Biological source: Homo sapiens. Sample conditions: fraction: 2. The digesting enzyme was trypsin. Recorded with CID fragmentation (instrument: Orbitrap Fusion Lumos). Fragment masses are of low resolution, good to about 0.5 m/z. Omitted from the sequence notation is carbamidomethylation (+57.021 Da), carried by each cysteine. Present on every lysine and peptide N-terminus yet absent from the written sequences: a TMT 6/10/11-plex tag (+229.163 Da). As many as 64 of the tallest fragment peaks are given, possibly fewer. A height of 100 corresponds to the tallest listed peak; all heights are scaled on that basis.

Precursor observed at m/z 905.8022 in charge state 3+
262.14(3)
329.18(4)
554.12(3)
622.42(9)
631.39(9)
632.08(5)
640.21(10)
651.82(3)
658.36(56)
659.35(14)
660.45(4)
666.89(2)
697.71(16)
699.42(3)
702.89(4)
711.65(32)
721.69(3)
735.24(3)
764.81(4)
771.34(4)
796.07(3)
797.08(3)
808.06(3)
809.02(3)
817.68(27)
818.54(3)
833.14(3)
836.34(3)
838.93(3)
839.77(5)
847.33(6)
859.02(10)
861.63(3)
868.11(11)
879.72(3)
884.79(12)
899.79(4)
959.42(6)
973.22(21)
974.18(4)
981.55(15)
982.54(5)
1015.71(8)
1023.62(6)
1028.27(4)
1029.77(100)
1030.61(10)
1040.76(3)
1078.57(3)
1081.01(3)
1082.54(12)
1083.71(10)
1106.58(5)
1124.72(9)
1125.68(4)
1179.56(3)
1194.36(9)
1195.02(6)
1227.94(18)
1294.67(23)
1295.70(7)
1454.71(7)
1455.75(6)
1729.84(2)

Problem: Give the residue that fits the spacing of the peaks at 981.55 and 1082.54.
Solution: The peaks are 100.99 apart, matching threonine (T) with residue mass 101.05.

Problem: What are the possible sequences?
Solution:
1) VPAGVQELTHCPDTPLLPPSDSR - 99%

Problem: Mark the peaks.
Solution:
- 262.14: y2
- 658.36: y6
- 771.34: y7
- 981.55: y9
- 1082.54: y10
- 1294.67: y12
- 1454.71: y13
- 1194.36: y22^2+
- 329.18: b1
- 1023.62: b8
- 1124.72: b9
- 631.39: b10^2+
- 711.65: b11^2+
- 817.68: b13^2+
- 868.11: b14^2+
- 973.22: b16^2+
- 1029.77: b17^2+
- 1078.57: b18^2+
- 1227.94: b21^2+
- 1106.58: b9-H2O
- 622.42: b10-H2O^2+
- 859.02: b14-H2O^2+
- 659.35: y6 13C
- 982.54: y9 13C
- 1083.71: y10 13C
- 1125.68: b9 13C
- 1295.70: y12 13C
- 1455.75: y13 13C

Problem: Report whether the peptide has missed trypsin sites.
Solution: No missed cleavages.